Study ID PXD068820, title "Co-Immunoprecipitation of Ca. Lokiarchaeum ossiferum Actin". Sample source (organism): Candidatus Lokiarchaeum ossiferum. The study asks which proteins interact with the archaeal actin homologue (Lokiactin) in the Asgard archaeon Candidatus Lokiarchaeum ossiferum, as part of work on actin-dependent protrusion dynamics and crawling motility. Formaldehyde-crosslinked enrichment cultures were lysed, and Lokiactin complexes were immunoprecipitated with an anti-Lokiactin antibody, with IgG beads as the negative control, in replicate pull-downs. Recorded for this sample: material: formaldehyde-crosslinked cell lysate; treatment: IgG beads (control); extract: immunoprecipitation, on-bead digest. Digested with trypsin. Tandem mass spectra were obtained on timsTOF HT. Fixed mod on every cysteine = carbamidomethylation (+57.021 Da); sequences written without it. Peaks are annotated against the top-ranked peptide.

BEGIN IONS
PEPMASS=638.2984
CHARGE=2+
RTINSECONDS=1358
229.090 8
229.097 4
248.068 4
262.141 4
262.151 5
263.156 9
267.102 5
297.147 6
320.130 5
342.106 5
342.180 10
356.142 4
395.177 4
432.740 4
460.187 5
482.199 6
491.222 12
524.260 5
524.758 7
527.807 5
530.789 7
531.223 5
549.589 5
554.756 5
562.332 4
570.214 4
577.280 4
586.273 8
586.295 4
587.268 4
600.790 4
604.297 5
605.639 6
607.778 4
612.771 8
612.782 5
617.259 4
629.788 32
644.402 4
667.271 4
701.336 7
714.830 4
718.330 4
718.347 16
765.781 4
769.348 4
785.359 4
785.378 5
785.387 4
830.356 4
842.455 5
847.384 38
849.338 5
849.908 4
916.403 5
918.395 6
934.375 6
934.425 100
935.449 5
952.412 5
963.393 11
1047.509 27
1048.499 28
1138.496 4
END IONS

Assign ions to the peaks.
262.151 = y2 +SR, 491.222 = y4 +ND, 604.297 = y5 +L, 718.347 = y6 +N, 847.384 = y7 +E, 934.425 = y8 +S, 1047.509 = y9 +I, 524.260 = y9(2+), 229.090 = b2 +NN, 342.180 = b3 +I, 785.378 = b7, 586.295 = y5-H2O, 587.268 = y5-NH3, 830.356 = y7-NH3, 916.403 = y8-H2O, 629.788 = p-NH3(2+)

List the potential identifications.
NNISENLNDSR, 0.99

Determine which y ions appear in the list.
y2, y4, y5, y6, y7, y8 and y9.

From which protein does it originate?
Phosphoserine phosphatase (NEF87_004048, A0ABY6HWM6), residues 180 to 190.

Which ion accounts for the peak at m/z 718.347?
It is y6 at m/z 718.347: the last 6 residues (NLNDSR), charge 1+.

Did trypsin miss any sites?
Count: 0.